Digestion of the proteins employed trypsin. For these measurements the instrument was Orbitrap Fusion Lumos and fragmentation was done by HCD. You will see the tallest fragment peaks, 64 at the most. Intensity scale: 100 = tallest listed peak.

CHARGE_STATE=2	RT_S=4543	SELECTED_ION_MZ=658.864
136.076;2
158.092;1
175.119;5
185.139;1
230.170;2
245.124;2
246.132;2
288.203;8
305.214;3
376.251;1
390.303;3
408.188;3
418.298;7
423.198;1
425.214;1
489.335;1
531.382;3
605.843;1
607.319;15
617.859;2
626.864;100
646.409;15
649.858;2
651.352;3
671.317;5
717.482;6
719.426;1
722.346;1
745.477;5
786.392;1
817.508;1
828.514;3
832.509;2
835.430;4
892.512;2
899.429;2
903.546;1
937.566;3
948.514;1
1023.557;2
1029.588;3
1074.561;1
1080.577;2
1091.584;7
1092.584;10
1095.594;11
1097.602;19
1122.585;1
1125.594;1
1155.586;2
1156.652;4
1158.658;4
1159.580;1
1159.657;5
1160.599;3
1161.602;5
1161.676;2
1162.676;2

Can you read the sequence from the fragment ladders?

Neutral precursor mass: 1315.713 Da, from m/z 658.864 at charge 2+.

y ions read from the C-terminal end; the starting point is water plus a proton (19.018):
y1 175.119: +156.101 = R
y3 425.214: +250.095 = a gap that may be S + Y (this step gives no order)
y5 671.317: +246.103 = a gap that may be M(+15.99) + V (this step gives no order)
y7 899.429: +228.112 = a gap that may be D + L/I, or E + V, or M + P (this step gives no order)
From the last y ion to the whole peptide (MH+): 417.29 = L/I with the terminal +304.21

The b-ion series, read from the N-terminus, with a start of 1.007 (one proton):
b1 418.298: +417.291 = L/I with the terminal +304.21
b2 531.382: +113.084 = L/I
b3 646.409: +115.027 = D
b4 745.477: +99.068 = V
b5 892.512: +147.035 = M(+15.99)
What is left from the last b ion to MH+ less water: 406.20 = an unread stretch

Partial sequence: [+304.2071]-LLDVM[+15.9949]<gap 250.095>R. L = Leu or Ile.

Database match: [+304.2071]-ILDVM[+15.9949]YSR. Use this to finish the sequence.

YS weighs 250.095, for the gap of 250.095.
Its calculated mass is 1315.713 Da, and the precursor gives 1315.713.

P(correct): 99%
Annotated peaks: 175.119 [y1] | 425.214 [y3] | 671.317 [y5] | 899.429 [y7] | 418.298 [b1] | 531.382 [b2] | 646.409 [b3] | 745.477 [b4] | 892.512 [b5] | 158.092 [y1-NH3] | 245.124 [y2-NH3] | 408.188 [y3-NH3] | 607.319 [y5-CH4SO] | 722.346 [y6-CH4SO] | 835.430 [y7-CH4SO] | 828.514 [b5-CH4SO] | 390.303 [a1] | 717.482 [a4] | 626.864 [p-CH4SO²⁺] | 649.858 [p-H2O²⁺] | 136.076 [imm(Y)] | 305.214 [cleaved tag]